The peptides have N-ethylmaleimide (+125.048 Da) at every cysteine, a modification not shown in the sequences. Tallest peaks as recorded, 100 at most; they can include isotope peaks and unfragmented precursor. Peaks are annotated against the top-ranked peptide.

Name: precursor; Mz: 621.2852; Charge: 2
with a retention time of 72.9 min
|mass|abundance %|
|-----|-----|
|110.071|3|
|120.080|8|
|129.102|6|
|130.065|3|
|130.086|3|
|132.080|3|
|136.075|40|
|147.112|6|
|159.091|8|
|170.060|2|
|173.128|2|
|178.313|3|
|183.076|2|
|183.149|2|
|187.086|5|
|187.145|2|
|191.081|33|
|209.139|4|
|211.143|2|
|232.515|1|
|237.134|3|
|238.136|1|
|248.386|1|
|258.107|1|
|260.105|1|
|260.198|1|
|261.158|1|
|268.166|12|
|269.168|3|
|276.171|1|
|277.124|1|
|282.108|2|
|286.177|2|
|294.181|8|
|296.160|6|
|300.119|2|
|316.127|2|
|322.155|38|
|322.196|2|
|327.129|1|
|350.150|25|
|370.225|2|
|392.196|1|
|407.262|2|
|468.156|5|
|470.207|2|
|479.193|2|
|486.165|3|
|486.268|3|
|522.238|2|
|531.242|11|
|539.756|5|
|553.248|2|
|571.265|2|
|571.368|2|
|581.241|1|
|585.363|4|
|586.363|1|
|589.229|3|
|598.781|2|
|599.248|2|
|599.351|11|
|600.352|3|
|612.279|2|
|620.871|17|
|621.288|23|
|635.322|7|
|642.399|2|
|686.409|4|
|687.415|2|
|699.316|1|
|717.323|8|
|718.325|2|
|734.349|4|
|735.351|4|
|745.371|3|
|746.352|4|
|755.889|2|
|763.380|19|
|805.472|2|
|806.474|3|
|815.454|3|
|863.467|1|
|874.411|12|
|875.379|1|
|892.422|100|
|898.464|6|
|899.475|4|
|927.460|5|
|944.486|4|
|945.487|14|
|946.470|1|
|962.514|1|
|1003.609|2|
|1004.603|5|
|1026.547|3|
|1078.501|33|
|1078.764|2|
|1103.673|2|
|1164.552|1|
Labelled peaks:
| m/z | ion |
|---|---|
| 147.112 | y1 +K |
| 294.181 | y2 +F |
| 407.262 | y3 +I |
| 635.322 | y4 +C |
| 763.380 | y5 +Q |
| 892.422 | y6 +E |
| 1078.501 | y7 +W |
| 539.756 | y7++ |
| 350.150 | b2 +YW |
| 479.193 | b3 +E |
| 129.102 | y1-H2O |
| 130.086 | y1-NH3 |
| 276.171 | y2-H2O |
| 746.352 | y5-NH3 |
| 874.411 | y6-H2O |
| 531.242 | y7-NH3++ |
| 322.155 | a2 |
| 612.279 | precursor-H2O++ |
| 621.288 | precursor++ |
| 258.107 | internal-EQ |
| 261.158 | internal-IF |
| 316.127 | internal-WE |
| 468.156 | internal-EQC-H2O |
| 470.207 | internal-QCI |
| 486.165 | internal-EQC |
| 599.248 | internal-EQCI |
| 120.080 | immonium F |
| 136.075 | immonium Y |
| 159.091 | immonium W |
Candidate: YWEQCIFK
Conf.: 99%
Molecular formula: C60H80N12O15S
Precursor error: -2.3 ppm
Matched intensity: 60%
Observed mass: 1240.556 Da
Order not fixed by the main ion series: none

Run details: Organisms in this study: Yarrowia lipolytica and Rhodotorula toruloides. Sample details: strain: IFO0880; material: cells; method: label-free data-dependent acquisition, Orbitrap Fusion Lumos. The protein sample was treated with trypsin for digestion. Fragmentation | HCD.